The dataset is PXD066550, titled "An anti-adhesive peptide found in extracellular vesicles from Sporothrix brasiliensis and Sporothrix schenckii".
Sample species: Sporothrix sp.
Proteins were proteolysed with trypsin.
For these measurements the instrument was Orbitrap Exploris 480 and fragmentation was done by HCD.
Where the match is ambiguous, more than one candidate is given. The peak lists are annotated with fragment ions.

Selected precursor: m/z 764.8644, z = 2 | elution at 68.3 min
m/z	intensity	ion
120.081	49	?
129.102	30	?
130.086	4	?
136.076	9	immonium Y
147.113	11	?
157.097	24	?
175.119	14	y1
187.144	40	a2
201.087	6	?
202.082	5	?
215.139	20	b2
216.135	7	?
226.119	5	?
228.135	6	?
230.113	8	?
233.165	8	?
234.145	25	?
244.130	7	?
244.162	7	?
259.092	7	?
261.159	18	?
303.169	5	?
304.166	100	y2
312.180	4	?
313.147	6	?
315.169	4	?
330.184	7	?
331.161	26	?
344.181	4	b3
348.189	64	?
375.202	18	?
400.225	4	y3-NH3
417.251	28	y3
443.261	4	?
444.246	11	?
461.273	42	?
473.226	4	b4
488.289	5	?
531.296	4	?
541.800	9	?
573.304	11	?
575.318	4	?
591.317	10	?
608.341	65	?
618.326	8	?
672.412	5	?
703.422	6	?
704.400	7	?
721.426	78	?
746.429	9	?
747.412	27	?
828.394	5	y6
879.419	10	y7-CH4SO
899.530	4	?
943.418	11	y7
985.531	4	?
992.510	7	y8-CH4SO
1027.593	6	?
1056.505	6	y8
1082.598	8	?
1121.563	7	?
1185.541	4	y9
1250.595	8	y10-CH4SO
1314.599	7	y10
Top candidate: TLEEIDTM[Oxidation]YLER (confidence 99%)
PTMs: oxidation on M8
Error: +1.0 ppm
Share of listed intensity explained: 29%
Order not shown by the fragments: T1-L2, T7-Y9